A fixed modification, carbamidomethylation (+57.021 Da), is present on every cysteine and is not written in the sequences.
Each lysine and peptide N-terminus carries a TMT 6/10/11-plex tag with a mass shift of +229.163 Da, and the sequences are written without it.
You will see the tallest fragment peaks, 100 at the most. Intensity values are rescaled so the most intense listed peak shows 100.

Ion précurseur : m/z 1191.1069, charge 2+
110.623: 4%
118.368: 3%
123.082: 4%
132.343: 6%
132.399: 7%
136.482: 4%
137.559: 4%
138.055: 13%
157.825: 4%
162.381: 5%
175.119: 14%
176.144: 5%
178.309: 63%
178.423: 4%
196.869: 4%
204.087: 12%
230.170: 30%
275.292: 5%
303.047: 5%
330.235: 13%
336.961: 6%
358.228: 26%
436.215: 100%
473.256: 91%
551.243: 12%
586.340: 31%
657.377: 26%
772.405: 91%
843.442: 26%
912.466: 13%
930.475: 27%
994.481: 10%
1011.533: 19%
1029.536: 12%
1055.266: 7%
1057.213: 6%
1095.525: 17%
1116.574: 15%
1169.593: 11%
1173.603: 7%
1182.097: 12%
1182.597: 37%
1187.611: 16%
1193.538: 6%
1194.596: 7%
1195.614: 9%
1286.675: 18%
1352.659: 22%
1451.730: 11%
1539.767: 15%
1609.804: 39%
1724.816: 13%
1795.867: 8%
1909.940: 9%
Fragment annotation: 175.119: y1, 230.170: whole tag, 330.235: a1, 358.228: b1, 436.215: y4, 473.256: b2, 551.243: y5, 586.340: b3, 657.377: b4, 772.405: b5, 843.442: b6, 912.466: b7-H2O, 930.475: b7, 994.481: y10, 1011.533: b8-H2O, 1029.536: b8, 1095.525: y11, 1116.574: b9, 1169.593: b10-H2O, 1182.097: p-H2O^2, 1182.597: p-NH3^2, 1187.611: b10, 1194.596: y12, 1286.675: b11, 1352.659: y14, 1451.730: y15, 1609.804: y17, 1724.816: y18, 1795.867: y19
Ranking:
* QDLADASVSAVTSGSIVDSSSR: 0.99
Modifications: only the fixed ones
Elemental formula: C94[13C]4H166N27[15N]O40
Theoretical neutral mass: 2380.1921 Da
Error: +3.0 ppm
Share of listed intensity explained: 78%
Backbone bonds with an ion: 15 of 21
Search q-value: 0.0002
Order taken from the database: S13-V17

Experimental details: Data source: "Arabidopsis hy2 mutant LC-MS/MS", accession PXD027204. The material is from Arabidopsis thaliana. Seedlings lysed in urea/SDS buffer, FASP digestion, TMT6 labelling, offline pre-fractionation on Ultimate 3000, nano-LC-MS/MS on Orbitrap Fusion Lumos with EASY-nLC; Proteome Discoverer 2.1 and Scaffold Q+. Conditions of this sample: strain: Col-4; material: seedlings; genotype: wild type; medium: half-strength Murashige and Skoog, 1% sucrose, agar; fraction: 5. The proteins had been digested by trypsin. MS/MS on Orbitrap Fusion Lumos, fragmentation by HCD.